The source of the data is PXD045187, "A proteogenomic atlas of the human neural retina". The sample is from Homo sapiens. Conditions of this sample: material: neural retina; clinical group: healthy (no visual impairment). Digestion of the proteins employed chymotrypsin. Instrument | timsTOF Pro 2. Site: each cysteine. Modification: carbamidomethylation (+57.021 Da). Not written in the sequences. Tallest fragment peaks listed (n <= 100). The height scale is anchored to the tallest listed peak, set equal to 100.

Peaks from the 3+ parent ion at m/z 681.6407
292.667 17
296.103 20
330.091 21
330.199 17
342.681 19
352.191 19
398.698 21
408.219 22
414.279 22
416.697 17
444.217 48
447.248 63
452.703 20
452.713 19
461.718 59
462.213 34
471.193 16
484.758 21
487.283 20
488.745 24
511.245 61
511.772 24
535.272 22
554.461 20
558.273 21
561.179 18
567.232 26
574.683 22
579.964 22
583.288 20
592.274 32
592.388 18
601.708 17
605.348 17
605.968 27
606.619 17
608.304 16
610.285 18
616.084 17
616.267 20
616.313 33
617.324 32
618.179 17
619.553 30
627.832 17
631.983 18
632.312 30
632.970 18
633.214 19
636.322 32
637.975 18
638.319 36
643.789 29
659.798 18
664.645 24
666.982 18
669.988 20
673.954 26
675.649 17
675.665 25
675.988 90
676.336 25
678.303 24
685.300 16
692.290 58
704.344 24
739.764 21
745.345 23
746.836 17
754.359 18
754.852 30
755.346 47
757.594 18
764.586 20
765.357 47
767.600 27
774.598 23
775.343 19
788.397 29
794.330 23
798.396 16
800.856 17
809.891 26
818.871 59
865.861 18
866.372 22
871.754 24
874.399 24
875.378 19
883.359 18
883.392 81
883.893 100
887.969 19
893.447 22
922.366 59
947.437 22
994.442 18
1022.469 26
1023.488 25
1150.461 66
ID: GSRGSCSTEVEKETQEKM
Conf.: 99%
PTMs: only the fixed ones
Molecular formula: C79H135N25O34S2
Calculated mass: 2041.9045 Da
Error: -2.1 ppm
Protein match: V-type proton ATPase subunit G 1 (ATP6V1G1, O75348)
Position in protein: 64-81
Taxon: Homo sapiens
Termini: one end was not made by the enzyme
Fragment matches: 535.272 (y4), 636.322 (y5), 765.357 (y6), 893.447 (y7), 1022.469 (y8), 676.336 (y11^2), 692.290 (b7), 922.366 (b9), 511.245 (b10^2), 1150.461 (b11), 704.344 (b13^2), 754.852 (b14^2), 818.871 (b15^2), 883.392 (b16^2), 947.437 (b17^2), 775.343 (b8-H2O), 452.703 (b9-H2O^2), 567.232 (b11-NH3^2), 809.891 (b15-H2O^2), 874.399 (b16-H2O^2), 675.649 (parent-H2O^3), 675.988 (parent-NH3^3), 755.346 (b14^2 M+1), 883.893 (b16^2 M+1), 1023.488 (y8 M+1)